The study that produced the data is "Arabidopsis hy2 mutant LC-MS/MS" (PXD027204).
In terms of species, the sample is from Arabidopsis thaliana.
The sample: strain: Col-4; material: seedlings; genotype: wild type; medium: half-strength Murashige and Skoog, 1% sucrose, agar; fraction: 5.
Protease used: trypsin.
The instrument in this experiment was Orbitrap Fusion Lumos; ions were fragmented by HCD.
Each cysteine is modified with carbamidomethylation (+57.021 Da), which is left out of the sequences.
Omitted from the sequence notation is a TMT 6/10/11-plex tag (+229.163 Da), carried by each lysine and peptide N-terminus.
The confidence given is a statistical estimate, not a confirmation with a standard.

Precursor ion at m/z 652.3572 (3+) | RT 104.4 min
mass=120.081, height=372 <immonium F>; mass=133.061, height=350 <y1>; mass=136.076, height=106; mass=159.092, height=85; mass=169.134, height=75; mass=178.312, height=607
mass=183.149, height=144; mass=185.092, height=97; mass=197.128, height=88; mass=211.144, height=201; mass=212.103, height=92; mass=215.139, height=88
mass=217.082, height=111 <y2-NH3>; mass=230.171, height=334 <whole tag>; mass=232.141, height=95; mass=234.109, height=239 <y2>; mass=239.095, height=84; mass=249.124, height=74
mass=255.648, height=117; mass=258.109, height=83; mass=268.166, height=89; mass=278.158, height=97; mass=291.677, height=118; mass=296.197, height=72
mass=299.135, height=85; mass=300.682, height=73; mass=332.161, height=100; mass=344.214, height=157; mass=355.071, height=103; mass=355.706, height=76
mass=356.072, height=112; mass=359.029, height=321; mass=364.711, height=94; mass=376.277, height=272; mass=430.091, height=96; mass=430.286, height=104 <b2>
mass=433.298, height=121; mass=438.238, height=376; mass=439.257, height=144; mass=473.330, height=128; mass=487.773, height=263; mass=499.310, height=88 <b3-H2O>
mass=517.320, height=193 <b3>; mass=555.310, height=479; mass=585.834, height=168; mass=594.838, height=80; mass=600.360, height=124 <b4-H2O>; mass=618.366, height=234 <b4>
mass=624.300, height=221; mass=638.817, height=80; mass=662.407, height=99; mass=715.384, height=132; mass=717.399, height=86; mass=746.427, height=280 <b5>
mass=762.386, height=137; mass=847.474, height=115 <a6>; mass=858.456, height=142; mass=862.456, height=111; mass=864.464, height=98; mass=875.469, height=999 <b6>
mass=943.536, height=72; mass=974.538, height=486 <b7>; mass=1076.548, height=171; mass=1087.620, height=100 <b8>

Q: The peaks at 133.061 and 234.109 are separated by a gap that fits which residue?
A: Taking the difference yields 101.048, in agreement with threonine (T), residue mass 101.048.

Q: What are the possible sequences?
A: SLSTQEVITALTFTTN [99%]